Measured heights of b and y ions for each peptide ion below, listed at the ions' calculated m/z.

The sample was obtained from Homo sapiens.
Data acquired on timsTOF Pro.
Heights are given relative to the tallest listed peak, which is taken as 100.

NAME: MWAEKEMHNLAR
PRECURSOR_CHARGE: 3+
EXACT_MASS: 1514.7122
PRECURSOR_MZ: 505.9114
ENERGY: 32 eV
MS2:
[359.24 46.7] "y3"
[473.28 54.2] "y4"
[499.76 82.5] "y8(2+)"
[564.28 8.3] "y9(2+)"
[599.80 99.2] "y10(2+)"
[610.34 75.0] "y5"
[692.84 100.0] "y11(2+)"
[741.38 64.2] "y6"
[775.34 40.0] "b6"
[870.43 54.2] "y7"
[998.52 25.0] "y8"
[1127.56 34.2] "y9"

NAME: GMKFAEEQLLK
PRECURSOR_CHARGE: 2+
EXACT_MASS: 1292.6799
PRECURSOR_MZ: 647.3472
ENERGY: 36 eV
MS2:
[260.20 9.7] "y2"
[317.16 100.0] "b3"
[373.28 28.0] "y3"
[464.23 54.8] "b4"
[501.34 90.3] "y4"
[535.27 64.5] "b5"
[759.42 36.5] "y6"
[793.35 88.2] "b7"
[830.46 77.4] "y7"
[921.41 28.0] "b8"
[977.53 21.5] "y8"
[1034.50 40.9] "b9"
[1105.63 35.5] "y9"
[1147.58 11.8] "b10"

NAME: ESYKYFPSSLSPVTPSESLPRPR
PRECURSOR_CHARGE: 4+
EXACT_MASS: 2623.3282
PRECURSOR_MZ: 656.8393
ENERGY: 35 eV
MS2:
[508.24 42.8] "b4"
[519.79 73.2] "y9(2+)"
[570.31 45.2] "y10(2+)"
[619.85 12.5] "y11(2+)"
[668.37 51.2] "y12(2+)"
[671.30 42.3] "b5"
[711.89 83.3] "y13(2+)"
[725.44 49.4] "y6"
[818.37 100.0] "b6"
[903.99 44.0] "y17(2+)"
[941.52 41.7] "y8"
[1002.46 30.3] "b8"
[1038.57 59.5] "y9"
[1225.62 29.8] "b22(2+)"

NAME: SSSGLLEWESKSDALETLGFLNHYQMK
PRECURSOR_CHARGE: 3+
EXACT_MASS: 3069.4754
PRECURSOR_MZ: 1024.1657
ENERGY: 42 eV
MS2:
[406.21 88.0] "y3"
[410.69 74.7] "y6(2+)"
[432.21 83.3] "b5"
[467.23 60.6] "y7(2+)"
[540.77 86.0] "y8(2+)"
[545.29 36.7] "b6"
[569.28 75.3] "y4"
[569.28 53.3] "y9(2+)"
[625.82 52.7] "y10(2+)"
[674.34 71.3] "b7"
[676.34 78.0] "y11(2+)"
[706.33 40.7] "y5"
[739.34 44.7] "b14(2+)"
[795.89 61.3] "b15(2+)"
[797.41 34.7] "y13(2+)"
[820.38 76.7] "y6"
[832.93 18.0] "y14(2+)"
[860.41 38.0] "b16(2+)"
[860.41 36.7] "b8"
[910.93 45.3] "b17(2+)"
[933.46 27.3] "y7"
[933.96 41.3] "y16(2+)"
[967.47 100.0] "b18(2+)"
[989.46 35.3] "b9"
[995.98 38.0] "b19(2+)"
[1041.52 46.7] "y18(2+)"
[1069.52 70.0] "b20(2+)"
[1076.49 49.3] "b10"
[1080.53 46.0] "y8"
[1106.04 66.7] "y19(2+)"
[1126.06 42.0] "b21(2+)"
[1137.55 33.3] "y9"
[1199.08 50.7] "y20(2+)"
[1251.61 18.7] "b23(2+)"
[1263.60 44.0] "y21(2+)"
[1320.14 45.3] "y22(2+)"
[1351.68 28.0] "y11"
[1397.17 52.7] "b25(2+)"
[1405.20 49.3] "y24(2+)"
[1480.73 44.7] "y12"

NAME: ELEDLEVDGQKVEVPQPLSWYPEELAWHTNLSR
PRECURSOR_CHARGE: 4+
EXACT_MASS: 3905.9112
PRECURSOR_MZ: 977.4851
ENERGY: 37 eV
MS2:
[243.13 61.0] "b2"
[372.18 36.0] "b3"
[487.20 43.0] "b4"
[590.33 35.5] "y5"
[600.29 100.0] "b5"
[678.34 43.6] "y11(2+)"
[726.87 79.1] "y12(2+)"
[729.33 32.0] "b6"
[742.86 50.6] "b13(2+)"
[792.39 50.6] "b14(2+)"
[808.40 47.1] "y13(2+)"
[828.40 40.1] "b7"
[840.92 42.4] "b15(2+)"
[904.95 52.9] "b16(2+)"
[913.46 28.5] "y7"
[943.43 5.2] "b8"
[944.95 80.2] "y15(2+)"
[984.50 53.5] "y8"
[1050.02 31.4] "y17(2+)"
[1128.51 36.0] "b10"
[1146.57 14.0] "b20(2+)"
[1162.58 33.7] "y19(2+)"
[1405.67 28.5] "b24(2+)"
[1452.72 27.3] "y12"
[1583.78 14.0] "b14"

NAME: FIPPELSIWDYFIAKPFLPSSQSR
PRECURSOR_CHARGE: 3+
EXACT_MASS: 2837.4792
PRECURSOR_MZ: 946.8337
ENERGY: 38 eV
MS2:
[331.17 100.0] "y6(2+)"
[358.21 45.5] "b3"
[661.33 44.2] "y6"
[784.42 34.5] "b7"
[921.48 33.9] "y8"
[959.51 45.5] "b16(2+)"
[1018.53 40.6] "y9"
[1071.55 46.1] "y18(2+)"
[1192.62 51.5] "y20(2+)"
[1241.14 46.1] "y21(2+)"
[1289.67 39.4] "y22(2+)"
[1361.68 25.5] "b11"

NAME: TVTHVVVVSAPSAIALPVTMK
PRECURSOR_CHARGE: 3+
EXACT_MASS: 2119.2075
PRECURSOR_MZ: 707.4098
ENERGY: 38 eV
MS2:
[439.23 52.4] "b4"
[538.30 32.4] "b5"
[575.32 49.5] "y5"
[637.37 38.1] "b6"
[736.44 47.6] "b7"
[759.44 100.0] "y7"
[835.50 51.4] "b8"
[872.53 39.0] "y8"
[922.54 65.7] "b9"
[943.56 20.0] "y9"
[993.57 48.6] "b10"
[1127.65 76.2] "y11"

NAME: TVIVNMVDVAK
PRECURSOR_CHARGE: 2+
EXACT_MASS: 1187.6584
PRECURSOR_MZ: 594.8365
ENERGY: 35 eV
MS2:
[314.21 13.2] "b3"
[317.22 42.9] "y3"
[413.28 26.3] "b4"
[432.25 42.4] "y4"
[531.31 41.5] "y5"
[658.36 40.5] "b6"
[662.35 31.7] "y6"
[757.43 4.4] "b7"
[776.40 37.1] "y7"
[875.47 100.0] "y8"
[988.55 42.4] "y9"
[1087.62 21.5] "y10"

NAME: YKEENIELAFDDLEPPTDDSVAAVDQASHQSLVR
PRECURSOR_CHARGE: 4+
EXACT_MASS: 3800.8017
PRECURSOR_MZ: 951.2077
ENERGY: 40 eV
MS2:
[474.30 33.0] "y4"
[513.28 4.2] "y9(2+)"
[550.25 41.9] "b4"
[691.36 56.3] "y13(2+)"
[734.34 36.7] "b12(2+)"
[739.42 12.6] "y6"
[777.38 34.4] "b6"
[826.45 39.1] "y7"
[855.40 39.5] "b14(2+)"
[906.42 25.6] "b7"
[952.45 60.4] "b16(2+)"
[998.49 27.9] "y19(2+)"
[1019.50 33.5] "b8"
[1047.02 100.0] "y20(2+)"
[1090.54 14.0] "b9"
[1111.54 29.8] "y21(2+)"

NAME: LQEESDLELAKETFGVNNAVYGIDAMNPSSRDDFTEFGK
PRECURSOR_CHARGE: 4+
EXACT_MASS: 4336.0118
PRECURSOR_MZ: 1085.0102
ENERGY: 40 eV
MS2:
[480.25 59.7] "y4"
[500.24 71.9] "b4"
[693.34 60.4] "b12(2+)"
[702.29 74.1] "b6"
[895.45 84.9] "b16(2+)"
[944.42 46.0] "b8"
[952.47 68.4] "b17(2+)"
[993.95 65.5] "y18(2+)"
[1009.49 83.4] "b18(2+)"
[1045.01 7.9] "b19(2+)"
[1057.50 87.8] "b9"
[1075.48 49.6] "y19(2+)"
[1094.54 28.1] "b20(2+)"
[1125.01 28.8] "y20(2+)"
[1128.54 37.4] "b10"
[1160.53 100.0] "y21(2+)"
[1274.57 55.4] "y23(2+)"
[1288.58 6.5] "y11"
[1476.70 6.5] "b27(2+)"

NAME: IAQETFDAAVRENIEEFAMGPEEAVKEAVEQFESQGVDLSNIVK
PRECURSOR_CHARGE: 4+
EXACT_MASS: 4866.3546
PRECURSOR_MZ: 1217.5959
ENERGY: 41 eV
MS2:
[246.18 31.4] "y2"
[313.19 33.7] "b3"
[473.31 99.4] "y4"
[560.34 64.0] "y5"
[580.32 39.5] "y11(2+)"
[644.84 30.8] "y12(2+)"
[673.42 100.0] "y6"
[690.35 36.6] "b6"
[718.38 42.4] "y13(2+)"
[723.35 37.8] "b13(2+)"
[779.90 39.5] "b14(2+)"
[782.40 65.7] "y14(2+)"
[788.45 70.9] "y7"
[844.42 20.9] "b15(2+)"
[846.93 47.7] "y15(2+)"
[876.41 33.7] "b8"
[887.52 41.9] "y8"
[896.46 5.2] "y16(2+)"
[908.94 32.6] "b16(2+)"
[944.54 80.2] "y9"
[947.45 43.6] "b9"
[982.47 12.2] "b17(2+)"
[1017.99 34.9] "b18(2+)"
[1046.52 25.0] "b10"
[1072.60 20.9] "y10"
[1083.51 67.4] "b19(2+)"
[1112.02 34.9] "b20(2+)"
[1159.63 48.3] "y11"
[1288.67 45.3] "y12"
[1323.17 48.8] "y24(2+)"
[1351.68 32.0] "y25(2+)"
[1417.20 34.3] "y26(2+)"
[1435.74 32.6] "y13"
[1563.80 23.3] "y14"
[1588.27 22.1] "b29(2+)"

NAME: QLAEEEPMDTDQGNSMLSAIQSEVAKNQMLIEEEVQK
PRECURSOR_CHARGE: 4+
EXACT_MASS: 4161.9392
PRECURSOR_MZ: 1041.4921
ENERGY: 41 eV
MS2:
[494.27 15.6] "y8(2+)"
[571.27 46.4] "b5"
[700.31 55.8] "b6"
[761.37 49.1] "y6"
[797.37 19.6] "b7"
[874.45 21.0] "y7"
[928.41 21.0] "b8"
[937.98 46.0] "y16(2+)"
[987.54 8.5] "y8"
[1002.01 19.6] "y17(2+)"
[1058.55 4.5] "y18(2+)"
[1118.58 23.2] "y9"
[1137.59 48.7] "y20(2+)"
[1144.48 100.0] "b10"
[1194.13 43.8] "y21(2+)"
[1259.51 27.7] "b11"
[1303.16 11.2] "y23(2+)"
[1360.68 16.5] "y11"
[1452.73 25.4] "y26(2+)"

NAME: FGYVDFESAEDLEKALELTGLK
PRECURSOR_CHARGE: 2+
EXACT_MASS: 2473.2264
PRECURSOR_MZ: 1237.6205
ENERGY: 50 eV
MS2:
[418.27 86.3] "y4"
[531.35 83.3] "y5"
[582.26 100.0] "b5"
[660.39 58.8] "y6"
[729.32 51.0] "b6"
[844.51 36.3] "y8"
[858.37 55.9] "b7"
[1214.74 49.0] "y11"
[1260.51 28.4] "b11"
[1329.76 52.0] "y12"
[1373.59 64.7] "b12"

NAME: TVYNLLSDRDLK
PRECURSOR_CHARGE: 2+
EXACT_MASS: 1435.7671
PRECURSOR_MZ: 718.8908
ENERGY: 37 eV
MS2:
[478.23 29.6] "b4"
[531.32 29.6] "y4"
[591.31 61.3] "b5"
[646.35 47.9] "y5"
[733.38 6.3] "y6"
[846.47 60.5] "y7"
[959.55 100.0] "y8"
[1073.59 31.0] "y9"
[1177.58 35.2] "b10"
[1236.66 23.2] "y10"
[1290.67 16.9] "b11"